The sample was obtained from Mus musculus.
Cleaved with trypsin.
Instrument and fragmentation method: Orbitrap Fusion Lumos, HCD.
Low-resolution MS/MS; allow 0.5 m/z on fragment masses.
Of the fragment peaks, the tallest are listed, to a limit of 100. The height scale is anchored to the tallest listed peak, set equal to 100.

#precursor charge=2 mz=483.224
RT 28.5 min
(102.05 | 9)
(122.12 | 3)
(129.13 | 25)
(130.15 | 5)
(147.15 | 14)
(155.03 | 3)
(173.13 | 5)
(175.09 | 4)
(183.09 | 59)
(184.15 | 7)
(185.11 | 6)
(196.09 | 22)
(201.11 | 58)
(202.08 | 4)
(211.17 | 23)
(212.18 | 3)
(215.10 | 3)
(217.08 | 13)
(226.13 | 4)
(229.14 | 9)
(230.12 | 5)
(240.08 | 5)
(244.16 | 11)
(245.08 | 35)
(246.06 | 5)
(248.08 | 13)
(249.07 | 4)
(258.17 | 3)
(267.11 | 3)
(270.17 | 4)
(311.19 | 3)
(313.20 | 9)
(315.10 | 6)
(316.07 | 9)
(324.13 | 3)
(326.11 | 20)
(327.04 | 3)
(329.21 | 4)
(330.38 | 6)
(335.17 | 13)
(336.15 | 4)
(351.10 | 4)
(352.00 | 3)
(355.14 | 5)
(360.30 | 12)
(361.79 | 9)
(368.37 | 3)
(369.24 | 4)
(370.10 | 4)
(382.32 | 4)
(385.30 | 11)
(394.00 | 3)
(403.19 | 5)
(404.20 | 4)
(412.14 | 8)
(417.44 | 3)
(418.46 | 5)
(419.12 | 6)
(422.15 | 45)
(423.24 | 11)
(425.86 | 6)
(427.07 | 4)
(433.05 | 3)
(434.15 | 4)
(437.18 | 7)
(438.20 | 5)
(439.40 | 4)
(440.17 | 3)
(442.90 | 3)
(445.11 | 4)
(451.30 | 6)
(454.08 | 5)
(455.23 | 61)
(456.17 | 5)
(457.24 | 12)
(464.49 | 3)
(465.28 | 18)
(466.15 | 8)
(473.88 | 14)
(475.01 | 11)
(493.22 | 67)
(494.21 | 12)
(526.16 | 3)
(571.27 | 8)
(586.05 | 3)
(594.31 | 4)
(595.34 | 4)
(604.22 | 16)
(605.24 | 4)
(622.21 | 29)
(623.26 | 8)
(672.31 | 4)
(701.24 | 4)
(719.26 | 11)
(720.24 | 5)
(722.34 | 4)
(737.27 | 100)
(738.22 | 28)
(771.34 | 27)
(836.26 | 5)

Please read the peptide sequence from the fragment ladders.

The precursor ion at m/z 483.224 carries charge 2+, so its neutral mass is 964.433 Da.

y series, read from the C-terminus, beginning at water plus a proton (19.018):
y1 147.15: +128.13 = K/Q
y2 248.08: +100.93 = T
y3 335.17: +87.09 = S
y4 422.15: +86.98 = S
y5 493.22: +71.07 = A
y6 622.21: +128.99 = E
y7 737.27: +115.06 = D
y8 836.26: +98.99 = V
Delta mass, final y ion to intact peptide (MH+): 129.18 = E

For the matched peptide, EVDEASSTK, the calculated mass is 964.435 Da. Note that the steps do not separate K from Q.

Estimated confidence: almost certain, 99%
Assignments: y1 (147.15), y2 (248.08), y3 (335.17), y4 (422.15), y5 (493.22), y6 (622.21), y7 (737.27), y8 (836.26), b2 (229.14), y1-H2O (129.13), y6-H2O (604.22), y7-H2O (719.26), y7-H2O^2 (360.30), b3-H2O (326.11), b5-H2O (526.16), a1 (102.05), a2 (201.11), a3 (316.07), y4+i (423.24), y5+i (494.21), y6+i (623.26), y7+i (738.22)